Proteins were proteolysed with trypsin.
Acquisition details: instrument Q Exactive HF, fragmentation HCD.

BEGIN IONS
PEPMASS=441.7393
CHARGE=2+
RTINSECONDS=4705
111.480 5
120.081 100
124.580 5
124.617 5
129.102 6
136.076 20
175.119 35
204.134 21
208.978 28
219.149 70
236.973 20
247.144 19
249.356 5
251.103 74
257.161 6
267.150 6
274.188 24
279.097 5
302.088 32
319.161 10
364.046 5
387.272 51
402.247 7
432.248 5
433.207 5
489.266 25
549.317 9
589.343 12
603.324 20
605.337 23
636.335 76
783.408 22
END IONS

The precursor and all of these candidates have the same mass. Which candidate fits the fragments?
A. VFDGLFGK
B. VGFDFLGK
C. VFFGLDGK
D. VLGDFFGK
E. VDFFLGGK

Option: C; peptide: VFFGLDGK.

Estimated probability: 99%
Peak annotations: imm F (120.081), y1-H2O (129.102), y2 (204.134), a2 (219.149), b2 (247.144), y3 (319.161), y4 (432.248), FGLD internal (433.207), y5 (489.266), y6 (636.335), y7 (783.408)